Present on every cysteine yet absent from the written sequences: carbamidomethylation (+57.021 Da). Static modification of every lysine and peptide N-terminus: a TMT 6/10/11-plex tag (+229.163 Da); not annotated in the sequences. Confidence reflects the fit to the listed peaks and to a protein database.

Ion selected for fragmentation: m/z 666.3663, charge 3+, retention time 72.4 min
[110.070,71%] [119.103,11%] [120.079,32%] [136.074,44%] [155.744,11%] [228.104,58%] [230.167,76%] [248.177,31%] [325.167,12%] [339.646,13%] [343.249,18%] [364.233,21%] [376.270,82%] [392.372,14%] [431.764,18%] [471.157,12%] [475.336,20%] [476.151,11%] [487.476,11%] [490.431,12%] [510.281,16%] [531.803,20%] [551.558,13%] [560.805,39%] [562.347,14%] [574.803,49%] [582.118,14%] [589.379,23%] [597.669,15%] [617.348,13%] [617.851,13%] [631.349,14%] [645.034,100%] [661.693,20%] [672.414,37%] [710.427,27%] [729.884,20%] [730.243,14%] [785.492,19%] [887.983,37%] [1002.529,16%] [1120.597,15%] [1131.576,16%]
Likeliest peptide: LLRDYQ[Deamidated]ELM[Oxidation]NVK
Conf.: highly likely
Modifications: deamidation on Q6 and oxidation on M9; Theoretical neutral mass: 1996.1069 Da; Mass error: -14.9 ppm; Share of listed intensity explained: 51%; Cleavages seen: 8 of 11; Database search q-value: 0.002; Protein: Keratin, type II cytoskeletal 2 epidermal (KRT2, P35908); Species: Homo sapiens; Precursor neutral mass: 1996.077 Da; Residues whose order the peaks leave open: L2-D4, Y5-Q6
Assigned peaks:
ion	m/z
y1 +K	376.270
y2 +V	475.336
y3 +N	589.379
b1 +L	343.249
b4++ +LRD	364.233
b6++ +YQ[Deamidated]	510.281
b7++ +E	574.803
b8++ +L	631.349
y4-CH4SO	672.414
y5-CH4SO	785.492
b4-NH3	710.427
b6-NH3	1002.529
b7-NH3	1131.576
p-CH4SO+++	645.034
imm(Y)	136.074
cleaved tag	230.167

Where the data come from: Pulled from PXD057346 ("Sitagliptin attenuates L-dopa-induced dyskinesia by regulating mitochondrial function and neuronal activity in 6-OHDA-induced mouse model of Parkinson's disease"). Source organism: Mus musculus. Sample conditions: run type: fraction series; material: striatum; mixed conditions: vehicle + L-dopa and sitagliptin + L-dopa; fraction: fraction 03. Protease used: trypsin. These are HCD spectra acquired on Orbitrap Exploris 240.